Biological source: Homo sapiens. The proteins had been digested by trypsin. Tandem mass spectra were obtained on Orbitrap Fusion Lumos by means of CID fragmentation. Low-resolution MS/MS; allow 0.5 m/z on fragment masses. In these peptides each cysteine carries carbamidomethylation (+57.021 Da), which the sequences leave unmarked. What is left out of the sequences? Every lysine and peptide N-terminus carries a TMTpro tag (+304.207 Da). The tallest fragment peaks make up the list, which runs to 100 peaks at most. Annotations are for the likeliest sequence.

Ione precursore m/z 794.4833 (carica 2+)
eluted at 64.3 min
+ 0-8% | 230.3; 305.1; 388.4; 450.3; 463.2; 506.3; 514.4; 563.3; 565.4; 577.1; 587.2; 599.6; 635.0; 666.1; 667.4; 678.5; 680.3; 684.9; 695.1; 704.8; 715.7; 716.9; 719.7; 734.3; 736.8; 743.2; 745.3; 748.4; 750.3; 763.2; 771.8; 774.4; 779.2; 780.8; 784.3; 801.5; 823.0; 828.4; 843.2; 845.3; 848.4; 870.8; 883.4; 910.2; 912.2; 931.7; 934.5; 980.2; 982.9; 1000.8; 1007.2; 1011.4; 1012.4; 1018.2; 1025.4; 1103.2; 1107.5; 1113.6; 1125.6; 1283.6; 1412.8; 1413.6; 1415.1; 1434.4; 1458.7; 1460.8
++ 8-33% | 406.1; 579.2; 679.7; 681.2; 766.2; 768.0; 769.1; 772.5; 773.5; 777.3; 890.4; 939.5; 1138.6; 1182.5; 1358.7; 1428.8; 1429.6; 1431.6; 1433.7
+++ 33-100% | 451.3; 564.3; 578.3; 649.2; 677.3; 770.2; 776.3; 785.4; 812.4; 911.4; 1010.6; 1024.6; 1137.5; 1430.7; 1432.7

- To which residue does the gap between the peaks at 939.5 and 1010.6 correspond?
  Observed 71.1, residue mass 71.0, matched to alanine (A).

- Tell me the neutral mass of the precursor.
  Using (m/z − 1.00728) × 2, the mass is 1586.952 Da.

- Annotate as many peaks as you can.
  406.1 = b1, 451.3 = y1, 463.2 = b2, 563.3 = y7^2, 564.3 = y2, 565.4 = y2 M+1, 578.3 = b3, 579.2 = b3 M+1, 649.2 = b4, 677.3 = y3, 678.5 = y3 M+1, 776.3 = y4, 777.3 = y4 M+1, 784.3 = a5, 785.4 = p-H2O^2, 812.4 = b5, 883.4 = a6, 911.4 = b6, 939.5 = y5, 1010.6 = y6, 1011.4 = y6 M+1, 1024.6 = b7, 1025.4 = b7 M+1, 1107.5 = y7-H2O, 1125.6 = y7, 1137.5 = b8, 1138.6 = b8 M+1, 1182.5 = y8

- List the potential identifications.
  {"TGDAYVILK": "99%"}

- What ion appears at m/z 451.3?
  The annotation at m/z 451.3 is y1, which stands for the last residue (K), charge 1+.

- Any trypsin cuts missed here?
  The peptide contains none.

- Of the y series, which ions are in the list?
  y1, y2, y3, y4, y5, y6, y7 and y8.